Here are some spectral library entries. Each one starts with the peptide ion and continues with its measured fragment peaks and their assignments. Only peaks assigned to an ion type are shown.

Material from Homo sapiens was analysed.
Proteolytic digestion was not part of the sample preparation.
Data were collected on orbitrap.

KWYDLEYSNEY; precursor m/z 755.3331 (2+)
- 136.076 999 = immonium Y
- 159.092 87 = immonium W
- 182.082 488 = y1
- 201.124 59 = internal DL-CO
- 202.083 160 = internal SN
- 215.139 60 = internal LE-CO
- 216.098 72 = internal NE-CO
- 223.108 43 = internal YS-CO
- 226.082 112 = internal NE-H2O
- 229.119 44 = internal DL
- 243.135 45 = internal LE
- 244.093 189 = internal NE
- 251.103 56 = internal YS
- 293.114 467 = y2-H2O
- 298.155 92 = b2-NH3
- 311.125 50 = y2
- 315.181 61 = b2
- 331.125 118 = internal SNE
- 358.161 99 = internal DLE
- 408.141 45 = y3-NH3
- 450.247 33 = a3
- 465.178 74 = internal WYD
- 478.244 98 = b3
- 494.185 72 = y4-H2O
- 495.177 37 = y4-NH3
- 521.225 113 = internal YDLE
- 575.260 58 = b4-H2O
- 593.269 150 = b4
- 658.238 37 = y5-NH3
- 678.365 39 = a5
- 706.357 132 = b5
- 807.401 78 = a6
- 817.384 34 = b6-H2O
- 835.399 460 = b6
- 970.472 38 = a7
- 998.458 228 = b7
- 1067.485 57 = b8-H2O
- 1085.505 90 = b8
- 1199.532 144 = b9
Est. probability: 0.99